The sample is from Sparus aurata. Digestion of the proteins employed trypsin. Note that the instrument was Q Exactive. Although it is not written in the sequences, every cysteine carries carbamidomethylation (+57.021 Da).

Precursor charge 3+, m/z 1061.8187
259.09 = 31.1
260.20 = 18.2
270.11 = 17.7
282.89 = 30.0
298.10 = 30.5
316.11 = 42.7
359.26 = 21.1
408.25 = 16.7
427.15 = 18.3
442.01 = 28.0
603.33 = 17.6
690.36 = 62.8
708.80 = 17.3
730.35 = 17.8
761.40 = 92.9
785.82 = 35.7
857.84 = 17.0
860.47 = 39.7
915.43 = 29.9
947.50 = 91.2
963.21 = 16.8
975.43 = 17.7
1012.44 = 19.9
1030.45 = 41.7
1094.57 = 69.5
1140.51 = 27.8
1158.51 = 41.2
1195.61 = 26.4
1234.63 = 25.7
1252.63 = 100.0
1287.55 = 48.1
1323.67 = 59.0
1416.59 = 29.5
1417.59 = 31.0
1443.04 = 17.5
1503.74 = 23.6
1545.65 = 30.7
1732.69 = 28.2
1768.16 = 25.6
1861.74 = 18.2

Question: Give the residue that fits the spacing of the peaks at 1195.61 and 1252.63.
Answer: Taking the difference yields 57.02, in agreement with glycine (G), residue mass 57.02.

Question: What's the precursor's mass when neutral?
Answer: From (m/z − 1.00728) × 3 we get 3182.434 Da.

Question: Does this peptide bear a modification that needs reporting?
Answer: No.

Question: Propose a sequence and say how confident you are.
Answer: {"ELTDRNWDQEEEGEEAGTFSVASEDVLK": "90%"}

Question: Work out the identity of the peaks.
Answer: EE internal at 259.09 | y2 at 260.20 | EEG-H2O internal at 298.10 | EEG internal at 316.11 | y3 at 359.26 | y5 at 603.33 | y6 at 690.36 | b11 2+ at 708.80 | y7 at 761.40 | b14-NH3 2+ at 857.84 | y8 at 860.47 | b7 at 915.43 | y9 at 947.50 | b8-H2O at 1012.44 | b8 at 1030.45 | y10 at 1094.57 | b9-H2O at 1140.51 | b9 at 1158.51 | y11 at 1195.61 | y12-H2O at 1234.63 | y12 at 1252.63 | b10 at 1287.55 | y13 at 1323.67 | b11 at 1416.59 | b11 13C at 1417.59 | b12 at 1545.65

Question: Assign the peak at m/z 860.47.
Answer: At m/z 860.47 the ion is y8, which denotes the last 8 residues (VASEDVLK), charge 1+.

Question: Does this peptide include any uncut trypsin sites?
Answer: The enzyme failed to cut after R5, giving a count of 1.

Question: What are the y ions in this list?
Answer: y2, y3, y5, y6, y7, y8, y9, y10, y11, y12 and y13.

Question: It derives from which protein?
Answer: Nuclear pore complex protein Nup50 (NUP50, A0A671WIP0), residues 64 to 91.